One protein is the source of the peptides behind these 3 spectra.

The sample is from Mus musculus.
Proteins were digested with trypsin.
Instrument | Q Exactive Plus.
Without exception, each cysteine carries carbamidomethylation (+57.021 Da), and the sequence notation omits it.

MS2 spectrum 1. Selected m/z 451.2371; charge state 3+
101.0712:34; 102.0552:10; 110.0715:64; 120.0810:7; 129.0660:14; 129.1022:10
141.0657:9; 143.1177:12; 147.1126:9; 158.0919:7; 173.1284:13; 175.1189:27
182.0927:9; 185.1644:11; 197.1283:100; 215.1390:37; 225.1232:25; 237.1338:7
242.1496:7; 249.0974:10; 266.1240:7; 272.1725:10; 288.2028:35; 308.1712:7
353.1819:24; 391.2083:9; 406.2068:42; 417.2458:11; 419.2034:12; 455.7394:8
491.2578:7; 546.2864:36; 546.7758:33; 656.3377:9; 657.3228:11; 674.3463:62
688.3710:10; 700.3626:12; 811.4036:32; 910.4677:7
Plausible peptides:
  ELQAVHQEELR (99%)
Ion assignments:
101.0712:34 (Imm-Q); 102.0552:10 (a1); 110.0715:64 (Imm-H); 120.0810:7 (?); 129.0660:14 (?); 129.1022:10 (?)
141.0657:9 (?); 143.1177:12 (?); 147.1126:9 (?); 158.0919:7 (y1-NH3); 173.1284:13 (?); 175.1189:27 (y1)
182.0927:9 (?); 185.1644:11 (?); 197.1283:100 (?); 215.1390:37 (a2); 225.1232:25 (b2-H2O); 237.1338:7 (VH internal)
242.1496:7 (LQ internal); 249.0974:10 (?); 266.1240:7 (HQ internal); 272.1725:10 (?); 288.2028:35 (y2); 308.1712:7 (AVH internal)
353.1819:24 (b3-H2O); 391.2083:9 (?); 406.2068:42 (y6^2+); 417.2458:11 (y3); 419.2034:12 (?); 455.7394:8 (y7^2+)
491.2578:7 (y8^2+); 546.2864:36 (y4); 546.7758:33 (y9-NH3^2+); 656.3377:9 (y5-H2O); 657.3228:11 (y5-NH3); 674.3463:62 (y5)
688.3710:10 (?); 700.3626:12 (?); 811.4036:32 (y6); 910.4677:7 (y7)

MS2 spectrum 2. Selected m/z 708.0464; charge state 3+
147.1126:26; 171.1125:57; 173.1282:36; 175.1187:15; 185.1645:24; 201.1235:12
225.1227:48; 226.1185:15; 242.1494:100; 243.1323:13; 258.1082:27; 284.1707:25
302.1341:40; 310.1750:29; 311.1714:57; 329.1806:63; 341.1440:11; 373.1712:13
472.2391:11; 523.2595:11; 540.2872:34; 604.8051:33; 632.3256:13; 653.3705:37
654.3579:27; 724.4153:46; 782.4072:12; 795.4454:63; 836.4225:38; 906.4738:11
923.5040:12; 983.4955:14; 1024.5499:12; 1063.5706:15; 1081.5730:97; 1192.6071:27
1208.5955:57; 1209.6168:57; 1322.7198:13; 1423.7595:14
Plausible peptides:
  LQSIQETLQGTQAALQQHK (99%)
Ion assignments:
147.1126:26 (y1); 171.1125:57 (?); 173.1282:36 (SI-CO internal); 175.1187:15 (?); 185.1645:24 (?); 201.1235:12 (SI internal)
225.1227:48 (b2-NH3); 226.1185:15 (?); 242.1494:100 (b2); 243.1323:13 (?); 258.1082:27 (QE internal); 284.1707:25 (y2)
302.1341:40 (?); 310.1750:29 (?); 311.1714:57 (b3-H2O); 329.1806:63 (b3); 341.1440:11 (?); 373.1712:13 (?)
472.2391:11 (?); 523.2595:11 (y4-NH3); 540.2872:34 (y4); 604.8051:33 (?); 632.3256:13 (?); 653.3705:37 (y5)
654.3579:27 (?); 724.4153:46 (y6); 782.4072:12 (b7-H2O); 795.4454:63 (y7); 836.4225:38 (?); 906.4738:11 (y8-NH3)
923.5040:12 (y8); 983.4955:14 (?); 1024.5499:12 (y9); 1063.5706:15 (y10-H2O); 1081.5730:97 (y10); 1192.6071:27 (y11-NH3)
1208.5955:57 (?); 1209.6168:57 (?); 1322.7198:13 (y12); 1423.7595:14 (y13)
Apparently also in the isolation window: AVSDVLESDPQFGFEEAKR (3+, m/z 708.68): 171.11 [b2], 175.12 [y1], 373.17 [b4], 472.24 [b5], 836.42 [y7], 983.50 [y8], 1208.60 [y10]

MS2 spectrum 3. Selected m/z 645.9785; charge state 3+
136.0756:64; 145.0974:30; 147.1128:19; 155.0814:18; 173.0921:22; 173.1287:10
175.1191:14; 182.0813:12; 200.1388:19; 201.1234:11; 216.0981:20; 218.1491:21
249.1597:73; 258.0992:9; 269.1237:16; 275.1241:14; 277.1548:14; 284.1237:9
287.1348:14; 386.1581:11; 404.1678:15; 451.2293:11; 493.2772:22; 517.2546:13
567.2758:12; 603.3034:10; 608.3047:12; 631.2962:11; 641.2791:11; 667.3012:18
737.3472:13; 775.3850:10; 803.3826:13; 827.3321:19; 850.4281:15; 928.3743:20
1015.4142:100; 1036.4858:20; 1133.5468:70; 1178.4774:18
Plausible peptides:
  ATNIEHHPGELEDFQAK (99%)
Ion assignments:
136.0756:64 (?); 145.0974:30 (a2); 147.1128:19 (y1); 155.0814:18 (b2-H2O); 173.0921:22 (b2); 173.1287:10 (?)
175.1191:14 (?); 182.0813:12 (?); 200.1388:19 (y2-H2O); 201.1234:11 (y2-NH3); 216.0981:20 (?); 218.1491:21 (y2)
249.1597:73 (?); 258.0992:9 (?); 269.1237:16 (b3-H2O); 275.1241:14 (?); 277.1548:14 (?); 284.1237:9 (PGE internal)
287.1348:14 (b3); 386.1581:11 (EHH-H2O internal); 404.1678:15 (EHH internal); 451.2293:11 (?); 493.2772:22 (y4); 517.2546:13 (IEHH internal)
567.2758:12 (y10^2+); 603.3034:10 (?); 608.3047:12 (y5); 631.2962:11 (?); 641.2791:11 (PGELED internal); 667.3012:18 (?)
737.3472:13 (y6); 775.3850:10 (a7); 803.3826:13 (b7); 827.3321:19 (?); 850.4281:15 (y7); 928.3743:20 (?)
1015.4142:100 (?); 1036.4858:20 (y9); 1133.5468:70 (y10); 1178.4774:18 (?)
Apparently also in the isolation window: IYSTCTDFER (2+, m/z 646.28): 175.12 [y1], 277.15 [b2], 451.23 [y3], 667.30 [y5], 827.33 [y6], 1015.41 [y8], 1178.48 [y9]

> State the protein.
Myosin phosphatase Rho-interacting protein (Mprip, Q5SWZ5).